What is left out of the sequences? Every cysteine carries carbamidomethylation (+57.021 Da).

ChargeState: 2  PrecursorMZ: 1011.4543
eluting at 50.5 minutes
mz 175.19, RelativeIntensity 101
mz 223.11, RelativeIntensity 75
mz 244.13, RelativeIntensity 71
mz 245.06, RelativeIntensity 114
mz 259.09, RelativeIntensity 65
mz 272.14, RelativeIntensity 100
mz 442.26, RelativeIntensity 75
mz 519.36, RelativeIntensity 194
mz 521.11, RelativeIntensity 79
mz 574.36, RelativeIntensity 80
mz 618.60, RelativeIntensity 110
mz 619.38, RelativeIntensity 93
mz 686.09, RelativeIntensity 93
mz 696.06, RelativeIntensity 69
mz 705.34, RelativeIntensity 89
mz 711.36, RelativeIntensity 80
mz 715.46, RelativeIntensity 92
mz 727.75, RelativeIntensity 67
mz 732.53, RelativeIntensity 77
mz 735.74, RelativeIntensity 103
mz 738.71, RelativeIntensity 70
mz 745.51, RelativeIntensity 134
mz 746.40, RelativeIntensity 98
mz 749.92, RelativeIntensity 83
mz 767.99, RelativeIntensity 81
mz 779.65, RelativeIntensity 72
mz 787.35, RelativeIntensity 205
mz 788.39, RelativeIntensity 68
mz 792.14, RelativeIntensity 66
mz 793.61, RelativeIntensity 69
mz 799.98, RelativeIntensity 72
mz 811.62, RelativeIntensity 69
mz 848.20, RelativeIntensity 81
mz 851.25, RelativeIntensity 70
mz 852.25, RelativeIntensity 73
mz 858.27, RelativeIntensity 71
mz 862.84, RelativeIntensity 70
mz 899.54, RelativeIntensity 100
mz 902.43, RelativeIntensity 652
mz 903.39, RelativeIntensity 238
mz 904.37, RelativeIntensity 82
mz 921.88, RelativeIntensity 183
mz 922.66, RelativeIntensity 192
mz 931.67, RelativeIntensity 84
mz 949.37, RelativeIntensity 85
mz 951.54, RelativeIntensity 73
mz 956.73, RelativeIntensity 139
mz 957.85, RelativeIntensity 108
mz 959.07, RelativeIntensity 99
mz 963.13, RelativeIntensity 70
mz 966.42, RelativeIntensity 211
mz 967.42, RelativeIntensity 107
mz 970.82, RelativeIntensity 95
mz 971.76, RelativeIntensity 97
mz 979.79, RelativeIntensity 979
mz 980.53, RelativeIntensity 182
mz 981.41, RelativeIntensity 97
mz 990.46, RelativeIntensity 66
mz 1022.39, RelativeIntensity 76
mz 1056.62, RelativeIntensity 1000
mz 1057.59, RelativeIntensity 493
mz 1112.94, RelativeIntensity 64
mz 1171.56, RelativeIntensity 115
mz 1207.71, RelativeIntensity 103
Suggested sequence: DRGPM(ox)YDDPTLPEGWTR
Est. probability: 0.99
PTMs: oxidation on M5; Molecular formula: C87H128N24O30S; Mass error: -0.4 ppm; Share of listed intensity explained: 30%; Bonds covered: 6 of 16; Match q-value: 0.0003; Source protein: Methyl-CpG-binding protein 2 (Mecp2, Q9Z2D6); Residues: 90-106; Order taken from the database: D1-R2, G3-D7, P9-L11, P12-E13, G14-T16
Marked peaks: y_1 at 175.19; y_4 at 519.36; y_6 at 745.51; y_9 at 1056.62; y_10 at 1171.56; b_2 at 272.14; b_7 at 851.25; b_8 at 966.42; b_8-NH3 at 949.37; a_2 at 244.13; b_8 iso1 at 967.42; y_9 iso1 at 1057.59

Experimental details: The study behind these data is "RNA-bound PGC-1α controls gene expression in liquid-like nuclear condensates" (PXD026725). Source species: Mus musculus. The protease here was trypsin. Fragment tolerance: 0.5 m/z.